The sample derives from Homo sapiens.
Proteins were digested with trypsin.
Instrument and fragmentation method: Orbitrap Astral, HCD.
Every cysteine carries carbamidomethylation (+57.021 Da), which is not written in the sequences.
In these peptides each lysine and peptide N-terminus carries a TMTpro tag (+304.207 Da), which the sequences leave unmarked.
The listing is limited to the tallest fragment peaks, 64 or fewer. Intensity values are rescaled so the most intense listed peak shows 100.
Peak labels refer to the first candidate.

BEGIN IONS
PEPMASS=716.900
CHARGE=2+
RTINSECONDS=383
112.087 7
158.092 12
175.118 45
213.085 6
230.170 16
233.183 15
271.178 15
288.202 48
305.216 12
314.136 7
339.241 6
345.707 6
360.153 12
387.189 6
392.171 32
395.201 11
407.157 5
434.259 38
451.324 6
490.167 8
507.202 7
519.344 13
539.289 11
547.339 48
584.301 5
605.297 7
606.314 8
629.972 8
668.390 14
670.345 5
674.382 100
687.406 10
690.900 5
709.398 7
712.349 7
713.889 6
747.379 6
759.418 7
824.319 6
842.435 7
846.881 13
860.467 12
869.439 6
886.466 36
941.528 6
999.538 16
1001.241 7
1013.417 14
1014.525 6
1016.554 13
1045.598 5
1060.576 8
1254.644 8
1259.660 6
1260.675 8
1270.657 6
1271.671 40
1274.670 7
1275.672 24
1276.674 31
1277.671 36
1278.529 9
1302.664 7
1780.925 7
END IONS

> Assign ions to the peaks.
imm(R-NH3) (112.087), y1-NH3+ (158.092), y1+ (175.118), internal-PD (213.085), y2-NH3+ (271.178), y2+ (288.202), tag ion (305.216), internal-PDT (314.136), internal-TVGE (387.189), b1+ (434.259), a2+ (519.344), b2+ (547.339), y6+ (674.382), b4+ (759.418), b5+ (860.467), y8-NH3+ (869.439), y8+ (886.466), b6-H2O+ (941.528), y9+ (999.538), b7+ (1016.554)

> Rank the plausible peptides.
ELPDTVGELR (0.99)

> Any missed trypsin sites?
Missed cleavages: none.

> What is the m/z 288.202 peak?
m/z 288.202 is y2+: the last 2 residues (LR), charge 1+.